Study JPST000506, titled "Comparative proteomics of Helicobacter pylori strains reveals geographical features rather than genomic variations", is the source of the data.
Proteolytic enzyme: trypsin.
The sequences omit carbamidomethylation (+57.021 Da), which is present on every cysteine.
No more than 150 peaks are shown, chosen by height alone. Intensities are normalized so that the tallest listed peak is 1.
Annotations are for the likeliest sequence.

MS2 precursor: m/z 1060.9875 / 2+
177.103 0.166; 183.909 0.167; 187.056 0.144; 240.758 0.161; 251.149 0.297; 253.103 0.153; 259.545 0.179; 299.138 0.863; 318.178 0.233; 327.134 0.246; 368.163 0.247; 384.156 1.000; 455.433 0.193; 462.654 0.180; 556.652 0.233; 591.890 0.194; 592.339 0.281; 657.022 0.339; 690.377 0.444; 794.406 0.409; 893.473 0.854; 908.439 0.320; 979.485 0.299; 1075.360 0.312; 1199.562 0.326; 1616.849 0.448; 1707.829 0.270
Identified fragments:
  794.41 y7
  908.44 y8
  979.49 y9
  1199.56 y11
  327.13 b2
  384.16 b3
  299.14 a2
  368.16 YGF internal
Assignment: YYGFLDYGYANFGDTNLK
Match probability: 90%
PTMs: none | Error: +3.6 ppm | Explained intensity: 41% | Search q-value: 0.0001 | Residues the ladder does not order: F4-Y7, G8-Y9, F12-K18